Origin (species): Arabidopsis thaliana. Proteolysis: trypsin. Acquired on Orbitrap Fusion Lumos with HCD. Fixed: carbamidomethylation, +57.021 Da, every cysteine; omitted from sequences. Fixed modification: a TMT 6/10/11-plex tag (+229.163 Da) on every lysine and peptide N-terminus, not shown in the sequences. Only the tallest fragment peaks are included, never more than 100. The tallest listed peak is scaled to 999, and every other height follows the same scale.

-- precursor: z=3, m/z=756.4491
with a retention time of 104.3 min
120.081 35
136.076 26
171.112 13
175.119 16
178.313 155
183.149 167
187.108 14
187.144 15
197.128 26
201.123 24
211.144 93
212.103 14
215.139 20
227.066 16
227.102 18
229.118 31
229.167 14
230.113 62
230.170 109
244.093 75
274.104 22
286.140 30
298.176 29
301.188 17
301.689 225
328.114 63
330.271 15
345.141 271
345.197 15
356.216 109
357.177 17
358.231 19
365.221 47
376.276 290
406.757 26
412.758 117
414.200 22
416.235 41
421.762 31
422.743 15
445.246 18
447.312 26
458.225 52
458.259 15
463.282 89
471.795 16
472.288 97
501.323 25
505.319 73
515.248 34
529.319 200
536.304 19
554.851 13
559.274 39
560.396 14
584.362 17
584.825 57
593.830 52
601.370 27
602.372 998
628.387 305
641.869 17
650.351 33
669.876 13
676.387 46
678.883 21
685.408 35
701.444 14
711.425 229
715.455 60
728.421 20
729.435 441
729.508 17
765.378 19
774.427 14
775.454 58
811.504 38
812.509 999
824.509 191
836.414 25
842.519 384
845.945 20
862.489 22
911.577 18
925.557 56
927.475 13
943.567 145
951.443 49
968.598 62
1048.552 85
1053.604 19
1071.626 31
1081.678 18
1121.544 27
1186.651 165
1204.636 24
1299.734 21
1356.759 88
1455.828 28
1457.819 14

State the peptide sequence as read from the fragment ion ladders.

Charge 3+ and m/z 756.4491 put the neutral mass of the precursor at 2266.325 Da.

y series, read from the C-terminus, beginning at water plus a proton (19.018):
y1 376.276: +357.258 = K(+229.16)
y2 505.319: +129.043 = E
y3 602.372: +97.053 = P
y4 715.455: +113.083 = L/I
y5 812.509: +97.054 = P
y6 911.577: +99.068 = V
y7 968.598: +57.021 = G
y8 1081.678: +113.080 = L/I
The gap from the last y ion to the whole peptide (MH+) is 1185.65, which corresponds to a stretch that the mass alone does not identify

b series, N-terminal residue first, counted from a proton (1.007):
b1 345.197: +344.190 = D with the terminal +229.16
b2 416.235: +71.038 = A
b3 529.319: +113.084 = L/I
b4 628.387: +99.068 = V
b5 729.435: +101.048 = T
b6 842.519: +113.084 = L/I
b7 943.567: +101.048 = T
b8 1071.626: +128.059 = Q
b9 1186.651: +115.025 = D
b10 1299.734: +113.083 = L/I
b11 1356.759: +57.025 = G
b12 1455.828: +99.069 = V

Spectrum assigned to DAIVTITQDLGVPLPEK (calc. 2266.319 Da). Caveat: nothing in these steps tells L from I.

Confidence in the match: 99%
Explained peaks: 171.11 (int LG), 183.15 (int PL-CO), 187.14 (int TI-CO), 197.13 (int VP), 201.12 (int VT), 211.14 (int PL), 212.10 (int TQ-H2O), 215.14 (int TI), 227.10 (int PE), 229.12 (int DL), 230.11 (int TQ), 230.17 (tag ion), 244.09 (int QD), 286.14 (int DLG), 301.69 (y(3)++), 345.14 (int TQD), 345.20 (b(1)), 357.18 (int QDL), 358.23 (y(4)++), 376.28 (y(1)), 406.76 (y(5)++), 414.20 (int QDLG), 416.24 (b(2)), 458.23 (int ITQD), 501.32 (a(3)), 505.32 (y(2)), 529.32 (b(3)), 584.36 (y(3)-H2O), 602.37 (y(3)), 628.39 (b(4)), 701.44 (a(5)), 711.43 (b(5)-H2O), 715.46 (y(4)), 729.44 (b(5)), 812.51 (y(5)), 824.51 (b(6)-H2O), 842.52 (b(6)), 911.58 (y(6)), 925.56 (b(7)-H2O), 943.57 (b(7)), 968.60 (y(7)), 1071.63 (b(8)), 1081.68 (y(8)), 1186.65 (b(9)), 1299.73 (b(10)), 1356.76 (b(11)), 1455.83 (b(12))